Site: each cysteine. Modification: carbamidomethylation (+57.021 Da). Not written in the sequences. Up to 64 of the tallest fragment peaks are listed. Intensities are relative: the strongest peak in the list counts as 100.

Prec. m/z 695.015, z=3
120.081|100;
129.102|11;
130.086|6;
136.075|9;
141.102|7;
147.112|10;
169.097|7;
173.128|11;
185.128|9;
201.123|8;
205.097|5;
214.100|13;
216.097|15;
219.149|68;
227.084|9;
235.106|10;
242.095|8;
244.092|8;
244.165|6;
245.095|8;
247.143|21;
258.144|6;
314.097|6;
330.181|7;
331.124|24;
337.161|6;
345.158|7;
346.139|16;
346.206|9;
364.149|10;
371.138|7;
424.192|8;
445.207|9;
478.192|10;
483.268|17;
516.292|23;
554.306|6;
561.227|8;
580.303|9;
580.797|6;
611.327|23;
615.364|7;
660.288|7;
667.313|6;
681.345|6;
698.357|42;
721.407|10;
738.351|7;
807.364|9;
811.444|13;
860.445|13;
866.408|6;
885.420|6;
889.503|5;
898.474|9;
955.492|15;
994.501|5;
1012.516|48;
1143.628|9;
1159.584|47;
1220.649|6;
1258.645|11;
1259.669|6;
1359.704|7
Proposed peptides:
1) VFSQDFTVFGGSLSGAHAQK - confident
Mods: none | Molecular formula: C94H139N25O29 | Calculated monoisotopic mass: 2082.0171 Da | Cleavages seen: 14 of 19 | Species: Homo sapiens | Order taken from the database: V1-F2, S3-F6, A18-Q19
Assigned peaks:
mz,ion
120.081,imm F
129.102,y1-H2O
130.086,y1-NH3
147.112,y1
173.128,internal TV-CO
201.123,internal TV
205.097,internal FG
216.097,internal SQ
219.149,a2
235.106,internal FS
244.092,internal QD
247.143,b2
258.144,y2-NH3
331.124,internal SQD
337.161,internal HAQ
346.139,internal DFT-H2O
346.206,y3
364.149,internal DFT
445.207,b4-NH3
478.192,internal FSQD
483.268,y4
554.306,y5
580.303,y12^2
611.327,y6
698.357,y7
807.364,b7-H2O
811.444,y8
898.474,y9
955.492,y10
994.501,y11-H2O
1012.516,y11
1159.584,y12
1258.645,y13
1359.704,y14

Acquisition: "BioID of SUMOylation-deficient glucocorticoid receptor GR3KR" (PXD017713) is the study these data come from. The analysed material came from Homo sapiens. The sample: strain: Flp-In 293 T-REx; material: cells; genotype: BirA*-GR3KR SUMOylation-deficient glucocorticoid receptor (K277,293,703R), tetracycline-inducible; treatment: dexamethasone; time: 6 h; extract: Strep-Tactin biotin pull-down. Digestion was done with trypsin. Data were collected with HCD fragmentation on LTQ Orbitrap Elite.